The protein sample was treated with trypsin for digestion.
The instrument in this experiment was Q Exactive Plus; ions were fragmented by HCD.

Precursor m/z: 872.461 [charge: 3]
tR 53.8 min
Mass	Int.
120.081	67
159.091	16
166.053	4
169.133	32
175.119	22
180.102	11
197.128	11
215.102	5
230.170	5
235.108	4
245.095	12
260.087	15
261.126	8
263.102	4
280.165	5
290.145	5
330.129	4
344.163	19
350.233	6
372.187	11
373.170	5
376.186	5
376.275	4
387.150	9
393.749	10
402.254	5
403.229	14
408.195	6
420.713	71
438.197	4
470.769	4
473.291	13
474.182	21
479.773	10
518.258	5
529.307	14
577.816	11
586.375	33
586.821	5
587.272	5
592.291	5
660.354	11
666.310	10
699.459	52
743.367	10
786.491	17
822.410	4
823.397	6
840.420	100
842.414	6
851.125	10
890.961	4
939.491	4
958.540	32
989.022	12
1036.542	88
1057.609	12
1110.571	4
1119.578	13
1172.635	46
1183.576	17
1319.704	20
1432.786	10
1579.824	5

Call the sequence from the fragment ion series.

Precursor: m/z 872.461; charge: 3+; neutral mass: 2614.361 Da.

y-ion series, C-terminus onward, starting at 19.018 (water plus a proton):
y1 175.119: +156.101 = R
y2 290.145: +115.026 = D
y3 403.229: +113.084 = L/I
y4 518.258: +115.029 = D
y6 743.367: +225.109 = possibly P + Q (order not shown)
y7 840.420: +97.053 = P
y8 939.491: +99.071 = V
y9 1036.542: +97.051 = P
y10 1183.576: +147.034 = M(+15.99)
Subtract the last y ion from the whole peptide (MH+): 1431.79 = unidentified residues

Reading from the N-terminal end, the b series starts at a proton (1.007):
b2 402.254: +401.247 = possibly A + T, after taking off the terminal +229.16 (order not shown)
b3 473.291: +71.037 = A
b4 586.375: +113.084 = L/I
b5 699.459: +113.084 = L/I
b6 786.491: +87.032 = S
b8 958.540: +172.049 = possibly D + G (order not shown)
b9 1057.609: +99.069 = V
b10 1172.635: +115.026 = D
b11 1319.704: +147.069 = F
b12 1432.786: +113.082 = L/I
b13 1579.824: +147.038 = M(+15.99)

So far the sequence reads [401.247 Da]ALLS[172.049 Da]VDFLM[+15.9949]PVP[225.109 Da]DLDR, with masses in place of the unread parts. Any L could be I.

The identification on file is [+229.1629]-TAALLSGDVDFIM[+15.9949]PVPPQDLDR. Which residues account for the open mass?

401.247 = [+229.1629]-TA (calculated 401.248)
172.049 = GD (calculated 172.048)
225.109 = PQ (calculated 225.111)
Total: 2614.352 Da calculated, 2614.361 Da from the precursor.

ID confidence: 99%
Peak annotations:
120.081 imm. F
169.133 PV-28 internal
175.119 y1
197.128 PV internal
215.102 DV internal
230.170 cleaved tag
235.108 DF-28 internal
245.095 M[+15.9949]P internal
260.087 SGD internal
261.126 IM[+15.9949] internal
263.102 DF internal
290.145 y2
330.129 DVD internal
344.163 M[+15.9949]PV internal
372.187 y6^2
373.170 LSGD internal
376.186 DFI internal
387.150 GDVD internal
402.254 b2
403.229 y3
408.195 FIM[+15.9949] internal
420.713 y7^2
438.197 PPQD internal
473.291 b3
518.258 y4
586.375 b4
592.291 y10^2
666.310 PPQDLD internal
699.459 b5
743.367 y6
786.491 b6
822.410 y7-18
823.397 y7-17
840.420 y7
851.125 precursor-64^3
939.491 y8
958.540 b8
1036.542 y9
1057.609 b9
1119.578 y10-64
1172.635 b10
1183.576 y10
1319.704 b11
1432.786 b12
1579.824 b13